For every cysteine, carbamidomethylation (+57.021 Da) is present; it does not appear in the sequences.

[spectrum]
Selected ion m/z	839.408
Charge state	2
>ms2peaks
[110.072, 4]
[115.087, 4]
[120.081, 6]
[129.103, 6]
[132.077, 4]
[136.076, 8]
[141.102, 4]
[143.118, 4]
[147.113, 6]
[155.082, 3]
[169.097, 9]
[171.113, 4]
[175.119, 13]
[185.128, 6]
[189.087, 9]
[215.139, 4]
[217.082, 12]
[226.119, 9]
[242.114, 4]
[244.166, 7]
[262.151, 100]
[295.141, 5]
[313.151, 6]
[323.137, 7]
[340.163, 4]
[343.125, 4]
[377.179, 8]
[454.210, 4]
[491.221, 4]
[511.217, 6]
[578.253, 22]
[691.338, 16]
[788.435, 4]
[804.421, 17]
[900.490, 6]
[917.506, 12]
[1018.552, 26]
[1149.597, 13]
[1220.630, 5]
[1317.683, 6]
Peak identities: 175.12 is y1 +R | 262.15 is y2 +S | 377.18 is y3 +N[Deamidated] | 491.22 is y4 +N | 578.25 is y5 +S | 691.34 is y6 +I | 804.42 is y7 +L | 917.51 is y8 +L | 1018.55 is y9 +T | 1149.60 is y10 +M | 1220.63 is y11 +A | 1317.68 is y12 +P | 217.08 is b2 +SE | 343.13 is b4-H2O | 511.22 is b6-H2O | 189.09 is a2 | 141.10 is PA-CO internal | 155.08 is GP internal | 169.10 is PA internal | 215.14 is TL internal | 226.12 is GPA internal | 242.11 is SGP internal | 313.15 is SGPA internal
Putative IDs:
- SESGPAMTLLISNN[Deamidated]SR 99%
Elemental formula: C68H116N20O27S | Bond coverage: 13 of 15 | Precursor neutral mass: 1676.801 Da | Order not fixed by the main ion series: S1-E2, S3-G4

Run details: The study's record names Spodoptera frugiperda and Trichoplusia ni. Sample conditions: strain: Sf21; material: cells; extract: tryptic peptides, high pH reversed-phase prefractionated; method: MaxQuant Andromeda peak list, HCD FTMS. Digestion enzyme: trypsin. Fragment peaks have been charge-reduced to 1+ wherever their charge could be determined.